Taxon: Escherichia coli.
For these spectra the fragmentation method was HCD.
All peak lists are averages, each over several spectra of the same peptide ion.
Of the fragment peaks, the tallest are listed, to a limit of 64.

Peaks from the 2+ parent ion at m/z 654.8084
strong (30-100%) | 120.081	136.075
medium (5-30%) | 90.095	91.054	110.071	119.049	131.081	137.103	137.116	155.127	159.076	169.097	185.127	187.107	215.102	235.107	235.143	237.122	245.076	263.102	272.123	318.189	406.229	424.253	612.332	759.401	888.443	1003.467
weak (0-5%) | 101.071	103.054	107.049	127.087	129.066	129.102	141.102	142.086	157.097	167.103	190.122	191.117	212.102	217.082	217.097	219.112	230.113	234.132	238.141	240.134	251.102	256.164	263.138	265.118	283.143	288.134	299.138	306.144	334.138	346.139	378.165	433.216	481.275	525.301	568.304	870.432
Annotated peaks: 120.081 [imm. F], 131.081 [a2], 159.076 [b2], 185.127 [y1], 240.134 [int. PAA], 256.164 [y2], 288.134 [b3-H2O], 306.144 [b3], 334.138 [int. AFD], 424.253 [y4], 525.301 [y5], 612.332 [y6], 759.401 [y7], 870.432 [y8-H2O], 888.443 [y8], 1003.467 [y9]
Proposed sequence: SAFDEFSTPAAR[+10.0083]
Estimated confidence: firm
Mods: a heavy SILAC label on R12
Cleavages seen: 9 of 11
From protein: Glutaredoxin 2 (grxB, P0AC59)
Residues: 108-119
Protein's organism: Escherichia coli